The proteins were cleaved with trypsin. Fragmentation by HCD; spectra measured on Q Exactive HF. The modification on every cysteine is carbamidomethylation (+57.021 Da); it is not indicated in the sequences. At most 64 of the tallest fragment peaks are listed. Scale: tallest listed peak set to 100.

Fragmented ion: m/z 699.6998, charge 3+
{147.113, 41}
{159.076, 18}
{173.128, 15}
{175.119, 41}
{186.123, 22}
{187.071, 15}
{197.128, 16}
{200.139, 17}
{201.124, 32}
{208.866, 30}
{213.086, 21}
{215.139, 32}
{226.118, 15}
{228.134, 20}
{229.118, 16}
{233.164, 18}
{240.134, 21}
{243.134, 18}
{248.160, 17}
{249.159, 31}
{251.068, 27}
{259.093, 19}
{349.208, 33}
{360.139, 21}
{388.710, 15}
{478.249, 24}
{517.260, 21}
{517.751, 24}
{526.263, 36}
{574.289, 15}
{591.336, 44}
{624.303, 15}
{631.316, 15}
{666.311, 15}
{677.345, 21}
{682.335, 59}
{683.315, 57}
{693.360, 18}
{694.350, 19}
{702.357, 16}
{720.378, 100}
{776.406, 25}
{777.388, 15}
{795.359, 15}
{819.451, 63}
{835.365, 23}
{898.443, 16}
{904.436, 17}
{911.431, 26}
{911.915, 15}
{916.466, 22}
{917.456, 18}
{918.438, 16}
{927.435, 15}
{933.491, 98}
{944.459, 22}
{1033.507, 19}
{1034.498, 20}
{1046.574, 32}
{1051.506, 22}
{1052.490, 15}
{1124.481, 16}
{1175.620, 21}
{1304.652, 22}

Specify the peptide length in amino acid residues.
The peptide is 18 residues long.

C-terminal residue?
The residue is lysine (K).

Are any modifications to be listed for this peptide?
None to report.

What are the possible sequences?
- QKHTQAVEELNVELETTK 0.99

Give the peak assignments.
y1 = 147.11 | y2 = 248.16 | y3 = 349.21 | y4 = 478.25 | y5 = 591.34 | y6 = 720.38 | y7 = 819.45 | y8 = 933.49 | y9 = 1046.57 | y10 = 1175.62 | y11 = 1304.65 | y12 2+ = 702.36 | b9 = 1051.51 | b9 2+ = 526.26 | y8-NH3 = 916.47 | y12-H2O 2+ = 693.36 | b2-NH3 = 240.13 | b6-NH3 = 677.35 | b7-NH3 = 776.41 | b7-NH3 2+ = 388.71 | b9-H2O = 1033.51 | b9-NH3 = 1034.50 | b9-H2O 2+ = 517.26 | b9-NH3 2+ = 517.75 | b10-NH3 2+ = 574.29 | b11-NH3 2+ = 631.32 | internal LN-CO = 200.14 | internal VE-CO = 201.12 | internal EL-CO = 215.14 | internal LN = 228.13 | internal VE = 229.12 | internal EL = 243.13 | internal EE = 259.09

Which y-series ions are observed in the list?
y1, y2, y3, y4, y5, y6, y7, y8, y9, y10, y11 and y12.

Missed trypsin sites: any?
It contains 1, located after K2.